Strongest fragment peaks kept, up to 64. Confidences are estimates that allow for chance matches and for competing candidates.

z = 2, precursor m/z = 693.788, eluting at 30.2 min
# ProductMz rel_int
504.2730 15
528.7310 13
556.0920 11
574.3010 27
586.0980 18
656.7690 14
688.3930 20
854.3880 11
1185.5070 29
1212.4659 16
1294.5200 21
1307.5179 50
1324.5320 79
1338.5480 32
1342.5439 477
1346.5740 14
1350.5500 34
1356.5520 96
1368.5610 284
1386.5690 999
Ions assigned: {"504.27": "y_4+", "688.39": "y_6+", "528.73": "y_9++", "1185.51": "y_10+", "586.10": "b_5+", "1212.47": "b_11+", "1386.57": "precursor+"}
Top candidate: SNESDLLATIDR, carrying an iron(III) ion in place of three protons (+52.911 Da) at an undetermined site (uncertain)
Precursor neutral mass: 1385.561 Da

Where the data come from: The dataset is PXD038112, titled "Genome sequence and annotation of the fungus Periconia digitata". Sample origin: Periconia digitata. Proteomic data were generated to support genome annotation of the fungus Periconia digitata, grown in several liquid media. Mycelium proteins were extracted sequentially with different buffers and analysed by LC-MS/MS. Conditions of this sample: strain: Y3 (CNCM I-4278); material: mycelium. Peptides were generated by digestion with trypsin. The mass spectrometer used for acquisition was timsTOF Pro.